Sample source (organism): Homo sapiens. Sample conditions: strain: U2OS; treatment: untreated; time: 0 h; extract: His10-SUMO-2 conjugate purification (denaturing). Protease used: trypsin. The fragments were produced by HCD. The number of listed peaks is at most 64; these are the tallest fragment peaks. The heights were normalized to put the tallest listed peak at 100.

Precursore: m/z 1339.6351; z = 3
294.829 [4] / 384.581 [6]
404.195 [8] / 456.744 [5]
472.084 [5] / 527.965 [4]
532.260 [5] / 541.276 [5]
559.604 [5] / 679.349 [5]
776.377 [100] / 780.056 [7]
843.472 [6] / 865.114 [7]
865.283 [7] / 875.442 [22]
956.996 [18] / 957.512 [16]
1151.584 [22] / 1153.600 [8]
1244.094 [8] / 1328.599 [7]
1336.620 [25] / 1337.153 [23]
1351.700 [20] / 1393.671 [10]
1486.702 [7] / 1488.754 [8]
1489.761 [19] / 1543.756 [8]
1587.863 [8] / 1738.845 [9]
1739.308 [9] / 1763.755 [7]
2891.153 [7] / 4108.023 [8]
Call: LNANQGGFENGEIGESEENN(+0.98)PLDVHSIYIVPFQC(+57.02)PK
P(correct): 40%
Lower-ranked matches: LNANQGGFENGEIGESEEN(+0.98)NPLDVHSIYIVPFQC(+57.02)PK 25%; LNANQGGFENGEIGESEENNPLDVHSIYIVPFQC(+57.02)PK at M+1 20%
From protein: Zinc finger protein 770 (ZNF770, Q6IQ21)
Location: 263-298
Species: Homo sapiens
Precursor neutral mass: 4015.883 Da
Peak labels under the best match: y6 776.377, y23 2+ 1337.153, y9 1151.584, y7 875.442, y11 1351.700, y16 2+ 956.996, y24 2+ 1393.671, y3 404.195, y12 1488.754, y13 1587.863, y21 2+ 1244.094, y26 2+ 1486.702, y23-NH3 2+ 1328.599, b5 541.276, y4 532.260